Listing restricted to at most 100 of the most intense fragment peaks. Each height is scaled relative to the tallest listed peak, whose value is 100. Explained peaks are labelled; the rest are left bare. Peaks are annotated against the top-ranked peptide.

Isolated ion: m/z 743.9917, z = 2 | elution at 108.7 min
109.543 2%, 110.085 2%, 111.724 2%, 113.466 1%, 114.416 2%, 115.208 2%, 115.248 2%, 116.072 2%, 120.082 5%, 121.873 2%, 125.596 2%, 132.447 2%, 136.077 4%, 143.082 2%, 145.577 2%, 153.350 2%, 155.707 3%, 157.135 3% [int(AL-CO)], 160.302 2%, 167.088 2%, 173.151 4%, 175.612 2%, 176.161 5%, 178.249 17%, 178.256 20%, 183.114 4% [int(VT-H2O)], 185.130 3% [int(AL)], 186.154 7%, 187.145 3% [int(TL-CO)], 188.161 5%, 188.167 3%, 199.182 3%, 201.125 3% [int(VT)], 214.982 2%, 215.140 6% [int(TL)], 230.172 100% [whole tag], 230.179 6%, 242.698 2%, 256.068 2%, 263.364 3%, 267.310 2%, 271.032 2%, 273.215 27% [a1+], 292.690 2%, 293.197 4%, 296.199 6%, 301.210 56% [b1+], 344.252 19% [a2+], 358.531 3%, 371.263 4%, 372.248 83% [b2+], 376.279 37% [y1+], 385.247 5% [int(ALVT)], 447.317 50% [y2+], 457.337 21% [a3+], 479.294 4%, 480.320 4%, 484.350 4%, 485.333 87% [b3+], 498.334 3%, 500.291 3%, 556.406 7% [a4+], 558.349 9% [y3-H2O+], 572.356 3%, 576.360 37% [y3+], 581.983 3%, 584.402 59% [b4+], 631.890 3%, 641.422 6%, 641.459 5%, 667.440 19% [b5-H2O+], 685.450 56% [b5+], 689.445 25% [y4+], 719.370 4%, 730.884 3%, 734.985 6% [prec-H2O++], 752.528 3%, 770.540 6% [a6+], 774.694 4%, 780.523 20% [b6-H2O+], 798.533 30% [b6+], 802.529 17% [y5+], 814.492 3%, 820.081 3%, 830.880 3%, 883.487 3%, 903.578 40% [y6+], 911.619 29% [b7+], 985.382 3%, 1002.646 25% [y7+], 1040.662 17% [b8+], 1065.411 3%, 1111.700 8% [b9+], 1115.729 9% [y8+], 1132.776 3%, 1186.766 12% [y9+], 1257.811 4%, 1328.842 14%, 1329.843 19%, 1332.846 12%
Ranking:
1) (tmt)-AALVTLIEAK(tmt), near certain, 99%
Mods: a TMT 6/10/11-plex tag on the N-terminus and a TMT 6/10/11-plex tag on K10
Formula: C63[13C]8H125N13[15N]2O18
Theoretical neutral mass: 1485.9536 Da
Precursor error: +10.2 ppm
Explained intensity: 78%
Backbone bonds with an ion: 9 of 9
Protein: Transcriptional regulator, TetR family (Dhaf_2118, B8FS16)
Protein positions: 18-27
Taxon: Desulfitobacterium hafniense
Precursor neutral mass: 1485.969 Da
Order taken from the database: none

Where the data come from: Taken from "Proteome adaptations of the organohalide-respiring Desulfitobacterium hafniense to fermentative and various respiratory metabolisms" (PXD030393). Biological source: Desulfitobacterium hafniense DCB-2. The digest was prepared with trypsin. Acquisition: HCD on Orbitrap Fusion Lumos.